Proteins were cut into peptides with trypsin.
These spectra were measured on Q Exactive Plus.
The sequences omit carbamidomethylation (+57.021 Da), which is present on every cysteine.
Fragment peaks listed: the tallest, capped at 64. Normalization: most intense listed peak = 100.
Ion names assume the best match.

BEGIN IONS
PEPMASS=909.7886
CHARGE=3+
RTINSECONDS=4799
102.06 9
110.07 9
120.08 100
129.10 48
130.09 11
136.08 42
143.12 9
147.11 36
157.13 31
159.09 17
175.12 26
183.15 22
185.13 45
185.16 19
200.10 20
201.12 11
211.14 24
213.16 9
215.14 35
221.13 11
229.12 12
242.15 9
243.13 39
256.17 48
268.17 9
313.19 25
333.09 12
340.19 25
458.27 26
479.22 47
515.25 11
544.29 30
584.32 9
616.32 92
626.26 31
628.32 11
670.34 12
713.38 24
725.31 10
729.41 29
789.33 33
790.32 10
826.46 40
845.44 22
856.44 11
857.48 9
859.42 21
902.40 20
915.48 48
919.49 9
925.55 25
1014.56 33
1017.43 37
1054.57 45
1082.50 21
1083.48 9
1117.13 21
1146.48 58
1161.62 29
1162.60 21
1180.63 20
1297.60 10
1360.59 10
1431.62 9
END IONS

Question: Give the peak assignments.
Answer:
m/z 147.11: y1 +K
m/z 479.22: y5
m/z 626.26: y6 +M[+15.9949]
m/z 789.33: y7 +Y
m/z 902.40: y8 +L
m/z 1017.43: y9 +D
m/z 1146.48: y10 +E
m/z 1360.59: y12 +TL
m/z 1431.62: y13 +A
m/z 713.38: b7
m/z 826.46: b8 +I
m/z 925.55: b9 +V
m/z 1054.57: b10 +E
m/z 584.32: b11++ +L
m/z 129.10: y1-H2O
m/z 130.09: y1-NH3
m/z 102.06: E immonium
m/z 136.08: Y immonium

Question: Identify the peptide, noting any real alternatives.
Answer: VVKGDDVIVELEATLEDLYM[+15.9949]GGSMK
Confidence in the match: high, 98%
Could also be: none in contention

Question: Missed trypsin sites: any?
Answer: 1, after K3.